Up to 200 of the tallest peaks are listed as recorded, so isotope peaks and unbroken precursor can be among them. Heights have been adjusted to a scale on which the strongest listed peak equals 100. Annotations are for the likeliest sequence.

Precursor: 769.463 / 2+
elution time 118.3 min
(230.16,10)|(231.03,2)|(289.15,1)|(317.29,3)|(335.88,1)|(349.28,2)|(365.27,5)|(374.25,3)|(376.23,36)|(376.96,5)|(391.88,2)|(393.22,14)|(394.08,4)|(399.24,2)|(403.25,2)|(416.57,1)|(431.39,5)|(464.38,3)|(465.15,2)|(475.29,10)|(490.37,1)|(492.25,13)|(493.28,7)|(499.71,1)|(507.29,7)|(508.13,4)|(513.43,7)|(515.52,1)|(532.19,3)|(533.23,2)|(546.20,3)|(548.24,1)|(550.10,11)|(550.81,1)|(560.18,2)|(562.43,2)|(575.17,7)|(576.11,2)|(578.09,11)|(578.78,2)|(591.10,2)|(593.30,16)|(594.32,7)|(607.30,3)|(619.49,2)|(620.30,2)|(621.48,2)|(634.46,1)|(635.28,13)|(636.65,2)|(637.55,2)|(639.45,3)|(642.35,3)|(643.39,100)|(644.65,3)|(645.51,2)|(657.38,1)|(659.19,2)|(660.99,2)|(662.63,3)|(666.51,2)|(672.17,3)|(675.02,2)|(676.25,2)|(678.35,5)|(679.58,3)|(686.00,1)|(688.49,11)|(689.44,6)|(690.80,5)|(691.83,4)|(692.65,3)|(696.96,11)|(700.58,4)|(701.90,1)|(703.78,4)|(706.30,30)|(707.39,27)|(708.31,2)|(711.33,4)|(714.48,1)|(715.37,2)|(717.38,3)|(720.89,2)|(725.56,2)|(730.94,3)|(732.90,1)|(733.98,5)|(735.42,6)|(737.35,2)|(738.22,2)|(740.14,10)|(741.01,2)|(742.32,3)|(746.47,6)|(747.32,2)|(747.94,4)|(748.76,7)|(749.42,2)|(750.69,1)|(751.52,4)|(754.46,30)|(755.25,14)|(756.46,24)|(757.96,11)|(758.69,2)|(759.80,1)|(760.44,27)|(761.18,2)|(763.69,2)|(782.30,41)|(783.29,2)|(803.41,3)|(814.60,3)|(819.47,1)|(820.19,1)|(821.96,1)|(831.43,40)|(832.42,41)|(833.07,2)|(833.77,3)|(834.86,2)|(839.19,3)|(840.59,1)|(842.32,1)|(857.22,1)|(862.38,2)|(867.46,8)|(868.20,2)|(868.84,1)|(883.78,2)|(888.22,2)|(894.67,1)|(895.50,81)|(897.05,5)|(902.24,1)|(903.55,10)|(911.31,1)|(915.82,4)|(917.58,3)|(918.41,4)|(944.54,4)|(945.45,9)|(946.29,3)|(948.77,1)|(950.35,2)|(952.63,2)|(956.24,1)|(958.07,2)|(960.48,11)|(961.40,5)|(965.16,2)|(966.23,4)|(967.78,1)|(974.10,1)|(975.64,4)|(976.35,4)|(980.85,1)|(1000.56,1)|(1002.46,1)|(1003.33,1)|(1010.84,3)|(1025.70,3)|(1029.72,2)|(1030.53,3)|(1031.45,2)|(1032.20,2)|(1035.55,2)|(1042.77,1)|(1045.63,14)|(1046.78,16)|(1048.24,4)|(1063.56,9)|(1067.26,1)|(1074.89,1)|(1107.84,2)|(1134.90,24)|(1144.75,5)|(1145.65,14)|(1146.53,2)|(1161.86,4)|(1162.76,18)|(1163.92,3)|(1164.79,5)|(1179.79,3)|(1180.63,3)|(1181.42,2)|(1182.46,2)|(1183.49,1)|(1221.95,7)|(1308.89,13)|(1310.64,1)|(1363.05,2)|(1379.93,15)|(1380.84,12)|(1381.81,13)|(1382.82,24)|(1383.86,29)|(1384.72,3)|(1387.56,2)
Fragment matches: 376.23 -> y1 +K[TMT6plex] | 475.29 -> y2 +V | 643.39 -> y4 +PA | 756.46 -> y5 +L | 903.55 -> y6 +F | 960.48 -> y7 +G | 317.29 -> b1 +[TMT6plex]-S | 374.25 -> b2 +G | 635.28 -> b5 +GFG | 782.30 -> b6 +F | 895.50 -> b7 +L | 1063.56 -> b9 +PA | 560.18 -> b4-H2O | 867.46 -> a7 | 1035.55 -> a9 | 760.44 -> precursor-H2O++ | 783.29 -> b6 isotope | 961.40 -> y7 isotope
Candidates:
#1 [TMT6plex]-SGGFGFLPAVK[TMT6plex]: 99%
Modifications: a TMT 6/10/11-plex tag on the N-terminus and a TMT 6/10/11-plex tag on K11; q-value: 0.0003; Source protein: RNA-splicing ligase RtcB homolog (PAPYR_5177, A0ABQ8UI47); Position in protein: 68-78; Protein's organism: Paratrimastix pyriformis

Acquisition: Species sampled: Paratrimastix pyriformis. The sample was digested using trypsin. Precursors were fragmented using CID; instrument: Orbitrap Fusion. Low-resolution MS/MS; allow 0.5 m/z on fragment masses.